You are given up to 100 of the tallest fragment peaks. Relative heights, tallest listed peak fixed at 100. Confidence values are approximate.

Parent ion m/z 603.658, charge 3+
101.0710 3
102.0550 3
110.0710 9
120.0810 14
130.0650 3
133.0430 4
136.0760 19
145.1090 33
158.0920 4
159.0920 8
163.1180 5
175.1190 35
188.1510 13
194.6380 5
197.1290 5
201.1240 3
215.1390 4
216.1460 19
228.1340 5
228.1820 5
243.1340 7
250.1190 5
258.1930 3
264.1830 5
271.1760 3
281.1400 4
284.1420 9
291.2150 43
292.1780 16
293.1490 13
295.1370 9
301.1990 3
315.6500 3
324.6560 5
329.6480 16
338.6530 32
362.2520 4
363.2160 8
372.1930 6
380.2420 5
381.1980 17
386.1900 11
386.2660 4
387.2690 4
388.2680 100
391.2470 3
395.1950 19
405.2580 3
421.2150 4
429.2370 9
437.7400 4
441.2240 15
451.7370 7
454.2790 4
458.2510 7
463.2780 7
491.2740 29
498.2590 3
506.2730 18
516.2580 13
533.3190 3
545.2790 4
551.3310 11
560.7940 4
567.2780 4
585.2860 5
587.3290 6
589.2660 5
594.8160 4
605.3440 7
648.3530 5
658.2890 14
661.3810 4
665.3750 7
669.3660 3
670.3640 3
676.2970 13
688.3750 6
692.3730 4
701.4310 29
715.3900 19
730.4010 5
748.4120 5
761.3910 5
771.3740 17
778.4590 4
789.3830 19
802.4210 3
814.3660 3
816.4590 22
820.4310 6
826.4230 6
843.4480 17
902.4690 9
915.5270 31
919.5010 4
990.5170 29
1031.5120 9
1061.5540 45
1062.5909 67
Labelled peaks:
ion	m/z
y1	291.22
y2	388.27
y2(2+)	194.64
y3	551.33
y4	665.38
y5	778.46
b1	292.18
b2	429.24
b3	589.27
b3(2+)	295.14
b4	676.30
b4(2+)	338.65
b5	789.38
b5(2+)	395.20
b6	902.47
b6(2+)	451.74
b7	1031.51
b7(2+)	516.26
y3-H2O	533.32
y4-NH3	648.35
b4-H2O	658.29
b4-H2O(2+)	329.65
b5-H2O	771.37
b5-H2O(2+)	386.19
a1	264.18
a5	761.39
immonium E	102.06
immonium H	110.07
immonium F	120.08
immonium C(cam)	133.04
immonium Y	136.08
whole tag	145.11
Shortlist:
  (itraq4)-FHC(cam)SLLELNYPK(itraq4) (confidence 99%)
Formula: C78[13C]6H129N19[15N]2O21S; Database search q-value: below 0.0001; Taxon: Mus musculus

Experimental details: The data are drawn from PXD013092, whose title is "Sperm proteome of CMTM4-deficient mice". Species: Mus musculus. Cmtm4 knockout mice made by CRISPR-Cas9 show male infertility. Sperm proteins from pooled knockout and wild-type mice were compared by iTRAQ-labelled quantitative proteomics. Sample details: material: sperm; itraq mix: Cmtm4 knockout and wild type. Enzyme used for proteolysis: trypsin. The mass spectrometer was Q Exactive.